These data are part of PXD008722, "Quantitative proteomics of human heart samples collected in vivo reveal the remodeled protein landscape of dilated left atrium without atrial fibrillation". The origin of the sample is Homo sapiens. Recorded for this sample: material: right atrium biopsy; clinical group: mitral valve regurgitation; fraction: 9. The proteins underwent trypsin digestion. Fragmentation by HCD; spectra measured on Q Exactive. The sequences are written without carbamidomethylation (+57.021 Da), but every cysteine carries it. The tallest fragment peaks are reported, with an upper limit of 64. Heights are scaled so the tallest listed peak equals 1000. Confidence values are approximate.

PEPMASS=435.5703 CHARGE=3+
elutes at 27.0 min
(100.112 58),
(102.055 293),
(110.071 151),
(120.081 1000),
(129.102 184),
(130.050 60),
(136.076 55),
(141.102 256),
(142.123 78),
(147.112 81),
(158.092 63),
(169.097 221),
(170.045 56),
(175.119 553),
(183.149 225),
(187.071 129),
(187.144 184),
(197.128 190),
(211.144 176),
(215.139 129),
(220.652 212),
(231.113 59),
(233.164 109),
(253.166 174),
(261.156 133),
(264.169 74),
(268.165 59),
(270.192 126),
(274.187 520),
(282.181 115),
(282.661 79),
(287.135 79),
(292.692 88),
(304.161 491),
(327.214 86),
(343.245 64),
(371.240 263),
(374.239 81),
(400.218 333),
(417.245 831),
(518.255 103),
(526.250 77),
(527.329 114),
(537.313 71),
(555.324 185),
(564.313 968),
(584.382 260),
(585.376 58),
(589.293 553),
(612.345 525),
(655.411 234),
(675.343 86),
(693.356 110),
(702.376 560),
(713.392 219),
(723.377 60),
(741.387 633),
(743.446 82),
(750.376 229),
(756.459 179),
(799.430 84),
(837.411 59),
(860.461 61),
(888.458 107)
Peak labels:
- 102.055: immonium E
- 120.081: immonium F
- 158.092: y1-NH3
- 175.119: y1
- 187.071: int(GE)
- 253.166: b2-NH3
- 270.192: b2
- 282.661: y4(2+)
- 287.135: y2-NH3
- 304.161: y2
- 343.245: a3
- 371.240: b3
- 400.218: y3-NH3
- 417.245: y3
- 518.255: y9(2+)
- 527.329: a5
- 537.313: b5-H2O
- 555.324: b5
- 564.313: y4
- 612.345: b6
- 675.343: y5-H2O
- 693.356: y5
- 713.392: a7
- 723.377: b7-H2O
- 741.387: b7
- 750.376: y6
- 837.411: y7
- 860.461: a8
- 888.458: b8
Best candidate: IRTPSGEFLER
Estimated probability: 99%
Mods: none | Chemical formula: C57H93N17O18 | Error: +0.5 ppm | Explained intensity: 58% | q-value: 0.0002 | From protein: FAS-associated factor 1 (FAF1, Q9UNN5) | Order not fixed by the main ion series: I1-R2